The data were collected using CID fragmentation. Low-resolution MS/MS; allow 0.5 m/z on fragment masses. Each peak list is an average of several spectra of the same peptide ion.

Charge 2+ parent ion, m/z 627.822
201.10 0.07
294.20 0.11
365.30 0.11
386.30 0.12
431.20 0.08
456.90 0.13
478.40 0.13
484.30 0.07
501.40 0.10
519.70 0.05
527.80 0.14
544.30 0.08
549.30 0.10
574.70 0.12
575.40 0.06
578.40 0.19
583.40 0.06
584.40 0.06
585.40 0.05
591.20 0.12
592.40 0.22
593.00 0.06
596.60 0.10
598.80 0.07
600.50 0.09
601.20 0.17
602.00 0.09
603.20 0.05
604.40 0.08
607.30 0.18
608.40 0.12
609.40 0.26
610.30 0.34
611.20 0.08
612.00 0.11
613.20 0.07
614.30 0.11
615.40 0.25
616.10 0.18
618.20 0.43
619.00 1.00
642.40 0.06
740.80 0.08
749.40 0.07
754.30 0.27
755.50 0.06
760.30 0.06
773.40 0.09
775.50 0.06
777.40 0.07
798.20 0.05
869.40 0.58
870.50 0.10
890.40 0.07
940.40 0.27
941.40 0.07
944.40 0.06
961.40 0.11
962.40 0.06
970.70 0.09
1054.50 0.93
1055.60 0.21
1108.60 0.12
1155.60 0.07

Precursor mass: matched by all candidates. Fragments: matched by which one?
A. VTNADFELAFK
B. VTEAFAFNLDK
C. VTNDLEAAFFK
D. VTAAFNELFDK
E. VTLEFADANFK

A - VTNADFELAFK. Matching b and y ions: 18 for A, 7 for B, 10 for C, 8 for D and 9 for E.

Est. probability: 0.99
Ions assigned: [(294.20, "y2"), (365.30, "y3"), (478.40, "y4"), (607.30, "y5"), (754.30, "y6"), (869.40, "y7"), (940.40, "y8"), (1054.50, "y9"), (527.80, "y9^2+"), (1155.60, "y10"), (578.40, "y10^2+"), (201.10, "b2"), (386.30, "b4"), (501.40, "b5"), (777.40, "b7"), (890.40, "b8"), (961.40, "b9"), (1108.60, "b10"), (484.30, "b5-NH3"), (760.30, "b7-NH3"), (944.40, "b9-NH3"), (749.40, "a7"), (619.00, "parent-H2O^2+"), (870.50, "y7 isotope"), (941.40, "y8 isotope"), (962.40, "b9 isotope"), (1055.60, "y9 isotope")]